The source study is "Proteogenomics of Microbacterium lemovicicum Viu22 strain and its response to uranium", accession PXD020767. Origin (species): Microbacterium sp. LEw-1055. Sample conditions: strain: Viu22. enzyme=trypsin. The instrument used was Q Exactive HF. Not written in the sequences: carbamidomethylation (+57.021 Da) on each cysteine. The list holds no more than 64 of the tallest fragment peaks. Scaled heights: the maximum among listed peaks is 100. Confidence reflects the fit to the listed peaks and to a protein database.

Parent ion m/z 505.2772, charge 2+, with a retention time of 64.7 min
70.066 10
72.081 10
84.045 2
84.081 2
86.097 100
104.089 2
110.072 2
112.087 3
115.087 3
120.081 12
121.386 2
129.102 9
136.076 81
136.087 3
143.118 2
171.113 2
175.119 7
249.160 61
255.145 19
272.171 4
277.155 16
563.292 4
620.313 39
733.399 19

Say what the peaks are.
{"175.119": "y1", "272.171": "y2", "563.292": "y5", "620.313": "y6", "733.399": "y7", "277.155": "b2", "255.145": "y2-NH3", "249.160": "a2", "143.118": "IG-CO internal", "171.113": "IG internal", "70.066": "P immonium", "86.097": "L/I immonium", "112.087": "R-NH3 immonium", "120.081": "F immonium", "136.076": "Y immonium"}

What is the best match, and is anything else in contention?
1. LYIGGSFPR (prob. 0.99)

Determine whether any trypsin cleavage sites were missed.
None were missed.

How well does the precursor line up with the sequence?
The mass error is +0.6 ppm, as the calculated m/z is 505.2769.

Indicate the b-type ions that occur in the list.
b2.